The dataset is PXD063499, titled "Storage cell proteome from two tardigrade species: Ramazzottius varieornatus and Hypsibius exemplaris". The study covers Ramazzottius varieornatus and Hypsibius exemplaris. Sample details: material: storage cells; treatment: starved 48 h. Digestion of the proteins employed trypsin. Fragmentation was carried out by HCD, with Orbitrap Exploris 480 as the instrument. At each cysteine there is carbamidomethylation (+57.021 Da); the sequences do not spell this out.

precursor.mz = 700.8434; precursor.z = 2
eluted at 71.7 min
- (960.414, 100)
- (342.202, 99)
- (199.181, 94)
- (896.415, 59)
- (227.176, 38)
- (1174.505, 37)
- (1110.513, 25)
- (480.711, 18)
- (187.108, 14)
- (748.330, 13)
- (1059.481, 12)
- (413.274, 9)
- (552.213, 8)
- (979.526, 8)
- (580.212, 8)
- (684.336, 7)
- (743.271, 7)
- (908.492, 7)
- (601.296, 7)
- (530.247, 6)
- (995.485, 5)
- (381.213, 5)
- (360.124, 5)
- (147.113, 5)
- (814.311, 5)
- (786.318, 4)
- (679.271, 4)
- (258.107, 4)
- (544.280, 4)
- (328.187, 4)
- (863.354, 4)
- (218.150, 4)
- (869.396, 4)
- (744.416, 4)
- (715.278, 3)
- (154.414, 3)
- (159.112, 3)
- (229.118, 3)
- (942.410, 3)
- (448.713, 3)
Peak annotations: 147.113 -> y1, 199.181 -> a2, 218.150 -> y2, 227.176 -> b2, 229.118 -> int(ID), 328.187 -> int(IDV), 342.202 -> b3, 360.124 -> int(PDM[+15.9949]), 381.213 -> y3, 448.713 -> y8-CH4SO++, 480.711 -> y8++, 530.247 -> y9++, 544.280 -> y4, 580.212 -> int(PDM[+15.9949]GY), 601.296 -> y5, 684.336 -> y6-CH4SO, 743.271 -> int(PDM[+15.9949]GYY), 748.330 -> y6, 863.354 -> y7, 896.415 -> y8-CH4SO, 942.410 -> y8-H2O, 960.414 -> y8, 995.485 -> y9-CH4SO, 1059.481 -> y9, 1110.513 -> y10-CH4SO, 1174.505 -> y10
Interpretation: LIDVPDM[+15.9949]GYYAK
Estimated probability: 0.99
PTMs: oxidation on M7; Precursor mass error: +2.1 ppm; Intensity explained: 88%; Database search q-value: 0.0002; From protein: long-chain-fatty-acid--CoA ligase (RvY_07295-1, A0A1D1V6L9); Position in protein: 487-498; Organism: Ramazzottius varieornatus; Precursor neutral mass: 1399.672 Da